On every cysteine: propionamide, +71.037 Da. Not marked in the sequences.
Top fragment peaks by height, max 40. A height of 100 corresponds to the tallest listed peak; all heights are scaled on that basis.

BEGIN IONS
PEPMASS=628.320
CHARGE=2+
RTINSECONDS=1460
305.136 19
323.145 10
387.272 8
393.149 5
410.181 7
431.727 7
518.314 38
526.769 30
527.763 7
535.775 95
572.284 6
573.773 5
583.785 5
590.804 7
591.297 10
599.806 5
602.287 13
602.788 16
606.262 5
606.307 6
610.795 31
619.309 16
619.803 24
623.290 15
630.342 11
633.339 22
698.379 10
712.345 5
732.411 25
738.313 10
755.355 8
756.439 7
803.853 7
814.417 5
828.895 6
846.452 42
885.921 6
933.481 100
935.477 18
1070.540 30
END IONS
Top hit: GQHSNVDMLVR
Est. probability: 99%
Mods: none
Elemental formula: C51H86N18O17S
Matched intensity: 75%
Backbone bonds with an ion: 8 of 10
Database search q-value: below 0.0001
Protein match: 4'-phosphopantetheine phosphatase (PANK4, Q9NVE7)
Protein's organism: Homo sapiens
Precursor neutral mass: 1254.625 Da
Peak labels:
mz,ion
387.272,y3
518.314,y4
633.339,y5
732.411,y6
846.452,y7
933.481,y8
1070.540,y9
535.775,y9 2+
599.806,y10 2+
323.145,b3
410.181,b4
623.290,b6
738.313,b7
526.769,y9-H2O 2+
590.804,y10-H2O 2+
591.297,y10-NH3 2+
305.136,b3-H2O
393.149,b4-NH3
606.262,b6-NH3
619.309,p-H2O 2+
619.803,p-NH3 2+

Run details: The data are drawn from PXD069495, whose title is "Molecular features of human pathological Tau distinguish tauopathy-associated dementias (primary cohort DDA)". The sample is from Homo sapiens. Sample details: material: cerebral cortex; clinical group: chronic traumatic encephalopathy; extract: sarkosyl-insoluble fraction. Proteins were proteolysed with trypsin. The instrument was timsTOF Pro.